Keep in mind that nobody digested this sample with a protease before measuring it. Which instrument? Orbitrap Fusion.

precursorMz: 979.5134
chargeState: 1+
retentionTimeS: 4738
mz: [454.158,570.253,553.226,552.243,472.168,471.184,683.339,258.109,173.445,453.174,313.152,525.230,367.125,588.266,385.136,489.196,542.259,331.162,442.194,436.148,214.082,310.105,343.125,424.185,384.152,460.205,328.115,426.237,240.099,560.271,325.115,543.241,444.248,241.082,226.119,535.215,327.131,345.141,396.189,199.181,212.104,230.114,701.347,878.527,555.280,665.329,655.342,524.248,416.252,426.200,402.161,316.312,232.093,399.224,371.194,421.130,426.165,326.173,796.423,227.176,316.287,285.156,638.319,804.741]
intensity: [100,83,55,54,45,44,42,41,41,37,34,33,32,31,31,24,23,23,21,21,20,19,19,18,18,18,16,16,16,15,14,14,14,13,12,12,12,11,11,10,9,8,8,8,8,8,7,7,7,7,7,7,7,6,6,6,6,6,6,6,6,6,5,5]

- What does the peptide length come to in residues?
  The peptide is 9 residues long.

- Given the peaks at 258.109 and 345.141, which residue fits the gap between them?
  The residue mass of serine (S) is 87.032, which matches the gap of 87.032.

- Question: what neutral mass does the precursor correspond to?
  978.506 Da, from (m/z − 1.00728) × 1.

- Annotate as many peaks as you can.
  - b6-H2O, 570.253
- b5-NH3, 472.168
- b5-H2O, 471.184
- b7-H2O, 683.339
- b2, 258.109
- b6, 588.266
- b4-NH3, 385.136
- b5, 489.196
- internal SGSV, 331.162
- internal SGS-H2O, 214.082
- b4-H2O, 384.152
- a6, 560.271
- b3, 345.141
- a2, 230.114
- b7, 701.347
- b4, 402.161
- internal SGS, 232.093
- b8-H2O, 796.423

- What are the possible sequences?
  QESGSVIIF, 0.99

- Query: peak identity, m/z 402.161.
  m/z 402.161: b4, the first 4 residues (QESG), charge 1+.